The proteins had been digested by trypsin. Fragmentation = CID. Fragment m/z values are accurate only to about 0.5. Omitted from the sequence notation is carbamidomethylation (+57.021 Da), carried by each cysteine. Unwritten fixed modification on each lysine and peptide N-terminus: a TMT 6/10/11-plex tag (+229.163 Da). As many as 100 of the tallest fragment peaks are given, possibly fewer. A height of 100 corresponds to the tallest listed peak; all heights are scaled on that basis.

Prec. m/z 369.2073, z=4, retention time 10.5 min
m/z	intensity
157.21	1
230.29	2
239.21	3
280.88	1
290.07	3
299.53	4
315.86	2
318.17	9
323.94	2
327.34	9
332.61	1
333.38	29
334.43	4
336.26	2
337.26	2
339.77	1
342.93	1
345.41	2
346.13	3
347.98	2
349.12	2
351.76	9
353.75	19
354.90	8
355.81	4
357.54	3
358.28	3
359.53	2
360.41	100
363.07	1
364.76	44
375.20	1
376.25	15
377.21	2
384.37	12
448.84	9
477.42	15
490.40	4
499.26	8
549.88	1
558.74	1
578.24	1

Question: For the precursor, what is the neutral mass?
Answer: The calculation (m/z − 1.00728) × 4 returns 1472.800 Da.

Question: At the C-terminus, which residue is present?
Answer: K (lysine).

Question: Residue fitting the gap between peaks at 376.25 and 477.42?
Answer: The peaks are 101.17 apart, matching threonine (T) with residue mass 101.05.

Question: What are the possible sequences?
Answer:
  ERDHETTK, 0.98

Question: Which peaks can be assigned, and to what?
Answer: y1 +K at 376.25; y2 +T at 477.42; y2(2+) at 239.21; b4(2+) at 384.37; b5(2+) +E at 448.84; b6(2+) +T at 499.26; b6(3+) at 333.38; y1-H2O at 358.28; b6-H2O(2+) at 490.40; prec-H2O(4+) at 364.76; y1 M+1 at 377.21